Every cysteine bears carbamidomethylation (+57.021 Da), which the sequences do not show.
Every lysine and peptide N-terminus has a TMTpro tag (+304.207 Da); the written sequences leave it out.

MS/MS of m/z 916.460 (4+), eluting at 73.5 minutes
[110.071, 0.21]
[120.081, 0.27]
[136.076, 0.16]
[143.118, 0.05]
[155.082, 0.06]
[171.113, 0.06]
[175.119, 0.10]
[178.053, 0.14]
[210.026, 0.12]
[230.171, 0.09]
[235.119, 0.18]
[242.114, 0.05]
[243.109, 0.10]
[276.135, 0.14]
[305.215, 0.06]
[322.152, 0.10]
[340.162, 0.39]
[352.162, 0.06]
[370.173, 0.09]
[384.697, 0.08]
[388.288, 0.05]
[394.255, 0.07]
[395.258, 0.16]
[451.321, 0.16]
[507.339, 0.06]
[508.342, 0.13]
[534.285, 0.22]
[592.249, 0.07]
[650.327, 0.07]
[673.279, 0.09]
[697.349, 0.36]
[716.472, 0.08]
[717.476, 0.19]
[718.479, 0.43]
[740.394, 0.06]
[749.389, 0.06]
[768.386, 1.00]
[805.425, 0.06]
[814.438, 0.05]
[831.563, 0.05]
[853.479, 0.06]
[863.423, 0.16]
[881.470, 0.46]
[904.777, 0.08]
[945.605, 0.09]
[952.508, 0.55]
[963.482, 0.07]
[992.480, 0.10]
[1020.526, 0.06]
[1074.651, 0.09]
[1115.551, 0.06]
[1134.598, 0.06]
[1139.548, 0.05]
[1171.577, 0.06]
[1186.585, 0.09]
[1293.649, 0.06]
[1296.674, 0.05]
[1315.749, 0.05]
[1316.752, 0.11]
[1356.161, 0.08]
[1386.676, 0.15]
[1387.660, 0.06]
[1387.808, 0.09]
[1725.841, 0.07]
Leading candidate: GGDYALAPGSQTSDLSLPDCKVMVHDPHS
Chance of being right: 90%
Modifications: only the fixed ones
Chemical formula: C145[13C]14H250N38[15N]4O52S2
Theoretical neutral mass: 3661.8002 Da
Explained intensity: 56%
Cleavages seen: 12 of 28
Observed mass: 3661.811 Da
Specificity: one end was not made by the enzyme
Order not fixed by the main ion series: G1-D3, P8-Q11, T12-L15, S16-L17, P18-V24, H25-D26
Annotated peaks:
mz,ion
110.07,immonium H
136.08,immonium Y
155.08,int(PG)
235.12,int(PH)
242.11,int(PGS)
243.11,y2
305.22,tag ion
322.15,y3-H2O
340.16,y3
352.16,int(VHD)
370.17,int(PGSQ)
534.29,b3
592.25,y5
697.35,b4
740.39,a5
768.39,b5
805.43,int(PDCK)
853.48,a6
863.42,y12^2+
881.47,b6
952.51,b7
963.48,y14^2+
1171.58,y18^2+
1186.59,b28^3+
1356.16,y22^2+
1725.84,y12

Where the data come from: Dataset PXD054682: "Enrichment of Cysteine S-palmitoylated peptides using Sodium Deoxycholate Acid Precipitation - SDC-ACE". The study covers Acyrthosiphon pisum and Mus musculus. The study introduces SDC-ACE, an enrichment method for S-palmitoylated peptides based on their co-precipitation with sodium deoxycholate under acidic conditions. It is applied to mouse brain, to six mouse tissues compared by TMTpro labelling, and to brains of diabetic db/db mice versus wild type. Experimental condition: material: tissue membrane protein fraction (pooled TMT mix of six tissues); tmt channels: kidney, heart, brain, liver, brown adipose tissue, white adipose tissue (2 replicates each), tissue mixture; extract: SDC-ACE enriched de-palmitoylated peptides; method: TMTpro labelling, high pH RP fractionation, Orbitrap Exploris 480, HCD; fraction: high pH fraction 04. The proteins had been digested by trypsin. Peptides were fragmented with HCD.